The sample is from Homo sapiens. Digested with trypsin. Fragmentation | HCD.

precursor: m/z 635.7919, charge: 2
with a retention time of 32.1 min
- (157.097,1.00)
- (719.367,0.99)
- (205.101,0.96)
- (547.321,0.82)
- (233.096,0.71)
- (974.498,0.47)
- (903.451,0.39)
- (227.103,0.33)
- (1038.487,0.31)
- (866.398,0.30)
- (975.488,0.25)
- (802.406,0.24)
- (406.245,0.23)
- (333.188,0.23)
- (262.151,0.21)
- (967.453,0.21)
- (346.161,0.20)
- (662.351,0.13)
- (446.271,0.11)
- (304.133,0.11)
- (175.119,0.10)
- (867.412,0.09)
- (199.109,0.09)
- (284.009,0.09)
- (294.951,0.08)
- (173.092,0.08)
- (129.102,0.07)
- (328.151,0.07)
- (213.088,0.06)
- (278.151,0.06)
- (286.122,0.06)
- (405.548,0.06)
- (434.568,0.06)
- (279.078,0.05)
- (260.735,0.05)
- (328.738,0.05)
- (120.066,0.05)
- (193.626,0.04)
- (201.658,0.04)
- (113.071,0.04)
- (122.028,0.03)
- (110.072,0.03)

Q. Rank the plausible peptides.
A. TMATM(+15.99)GDTLASR
Conf.: very high

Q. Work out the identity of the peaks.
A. 175.119: y1, 262.151: y2, 333.188: y3, 446.271: y4, 547.321: y5, 662.351: y6, 719.367: y7, 866.398: y8, 967.453: y9, 1038.487: y10, 233.096: b2, 304.133: b3, 802.406: y8-CH4SO, 903.451: y9-CH4SO, 286.122: b3-H2O, 205.101: a2, 173.092: AT internal

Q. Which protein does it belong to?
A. Protein transport protein Sec16A (SEC16A, O15027), residues 1722 to 1733.

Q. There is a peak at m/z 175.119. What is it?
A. The ion y1 gives the peak at m/z 175.119; it corresponds to the last residue (R), charge 1+.

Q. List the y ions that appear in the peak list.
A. y1, y2, y3, y4, y5, y6, y7, y8, y9 and y10.